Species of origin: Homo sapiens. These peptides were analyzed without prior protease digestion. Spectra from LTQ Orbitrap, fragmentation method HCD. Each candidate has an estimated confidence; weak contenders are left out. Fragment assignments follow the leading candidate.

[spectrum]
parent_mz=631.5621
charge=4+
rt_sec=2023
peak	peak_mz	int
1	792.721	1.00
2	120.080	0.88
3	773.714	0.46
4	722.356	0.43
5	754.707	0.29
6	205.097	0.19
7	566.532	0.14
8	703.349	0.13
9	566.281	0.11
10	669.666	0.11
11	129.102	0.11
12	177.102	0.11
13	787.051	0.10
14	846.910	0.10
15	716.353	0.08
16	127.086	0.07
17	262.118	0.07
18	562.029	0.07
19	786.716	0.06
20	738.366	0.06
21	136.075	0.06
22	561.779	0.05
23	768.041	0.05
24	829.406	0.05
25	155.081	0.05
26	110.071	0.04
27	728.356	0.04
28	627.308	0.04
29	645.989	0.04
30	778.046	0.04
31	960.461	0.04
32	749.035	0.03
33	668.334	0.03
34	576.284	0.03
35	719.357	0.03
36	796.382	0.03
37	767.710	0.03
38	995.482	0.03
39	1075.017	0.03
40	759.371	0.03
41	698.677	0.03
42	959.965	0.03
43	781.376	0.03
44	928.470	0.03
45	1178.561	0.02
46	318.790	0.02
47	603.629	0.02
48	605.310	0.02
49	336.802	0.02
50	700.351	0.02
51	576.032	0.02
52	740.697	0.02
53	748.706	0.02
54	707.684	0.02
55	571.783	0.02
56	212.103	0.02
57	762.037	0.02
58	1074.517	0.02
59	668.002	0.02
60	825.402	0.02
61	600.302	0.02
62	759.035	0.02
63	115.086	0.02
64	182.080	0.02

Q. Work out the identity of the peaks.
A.
y_1	182.08
y_5	627.31
y_6	728.36
y_7	829.41
y_10	1178.56
y_15(2+)	846.91
y_17(3+)	645.99
y_18(3+)	669.67
y_19(3+)	703.35
y_20(3+)	722.36
y_21(3+)	754.71
y_21(4+)	566.28
y_22(3+)	773.71
y_23(3+)	792.72
b_2	205.10
b_3	262.12
y_9-NH3	1074.52
y_17-NH3(2+)	959.97
y_18-NH3(2+)	995.48
a_2	177.10
int GP-CO	127.09
int GP	155.08
int GGP	212.10
imm F	120.08
imm Y	136.08
y_21(4+) 13C	566.53
y_17-NH3(2+) 13C	960.46

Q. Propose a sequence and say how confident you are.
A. FGGPGTASRPSSSRSYVTTSTRTY (very high)